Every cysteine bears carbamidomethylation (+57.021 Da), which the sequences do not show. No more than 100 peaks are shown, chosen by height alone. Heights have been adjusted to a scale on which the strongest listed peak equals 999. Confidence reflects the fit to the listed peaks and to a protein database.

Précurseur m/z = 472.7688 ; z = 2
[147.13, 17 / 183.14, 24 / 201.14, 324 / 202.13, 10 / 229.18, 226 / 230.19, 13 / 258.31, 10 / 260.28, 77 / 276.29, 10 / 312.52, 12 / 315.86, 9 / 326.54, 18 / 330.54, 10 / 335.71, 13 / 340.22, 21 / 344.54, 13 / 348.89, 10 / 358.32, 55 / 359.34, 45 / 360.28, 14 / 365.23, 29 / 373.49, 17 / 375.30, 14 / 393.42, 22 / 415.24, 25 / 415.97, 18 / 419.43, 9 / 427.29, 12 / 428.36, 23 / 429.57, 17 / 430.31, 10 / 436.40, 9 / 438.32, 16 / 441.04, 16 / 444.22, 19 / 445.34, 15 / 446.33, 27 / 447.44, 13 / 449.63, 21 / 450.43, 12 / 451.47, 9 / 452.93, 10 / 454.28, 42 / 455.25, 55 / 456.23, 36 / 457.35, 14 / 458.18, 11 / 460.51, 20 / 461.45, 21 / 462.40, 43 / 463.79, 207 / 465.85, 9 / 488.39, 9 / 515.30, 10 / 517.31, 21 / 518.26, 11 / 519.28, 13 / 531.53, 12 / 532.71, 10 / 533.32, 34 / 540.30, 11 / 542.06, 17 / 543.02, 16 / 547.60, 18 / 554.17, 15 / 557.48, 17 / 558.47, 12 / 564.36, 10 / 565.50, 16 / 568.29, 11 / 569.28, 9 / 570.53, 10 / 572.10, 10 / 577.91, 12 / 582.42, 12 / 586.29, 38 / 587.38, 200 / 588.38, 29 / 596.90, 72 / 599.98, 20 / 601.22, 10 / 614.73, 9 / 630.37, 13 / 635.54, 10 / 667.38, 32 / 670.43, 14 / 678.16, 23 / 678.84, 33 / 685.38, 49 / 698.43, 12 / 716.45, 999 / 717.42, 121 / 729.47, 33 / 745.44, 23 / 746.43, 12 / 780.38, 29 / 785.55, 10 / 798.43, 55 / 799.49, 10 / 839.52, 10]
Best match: DLEDLVLK
Estimated confidence: 99%
Chemical formula: C42H73N9O15; Calculated monoisotopic mass: 943.5226 Da; Precursor mass error: +0.5 ppm; Order not shown by the fragments: D4-L5
Identified fragments: 260.28 = y(2), 359.34 = y(3), 587.38 = y(5), 716.45 = y(6), 415.24 = y(7)²⁺, 229.18 = b(2), 358.32 = b(3), 586.29 = b(5), 685.38 = b(6), 798.43 = b(7), 340.22 = b(3)-H2O, 455.25 = b(4)-H2O, 667.38 = b(6)-H2O, 780.38 = b(7)-H2O, 201.14 = a(2), 463.79 = prec-H2O²⁺, 360.28 = y(3)+i, 588.38 = y(5)+i, 717.42 = y(6)+i, 799.49 = b(7)+i

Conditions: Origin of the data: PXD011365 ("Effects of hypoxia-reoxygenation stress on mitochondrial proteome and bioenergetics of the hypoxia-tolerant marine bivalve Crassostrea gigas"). This one is from Magallana gigas. Recorded for this sample: material: gill mitochondria; extract: phosphoprotein-enriched mitochondrial proteins. Digestion was done with trypsin. MS2 resolution: low (0.5 m/z tolerance).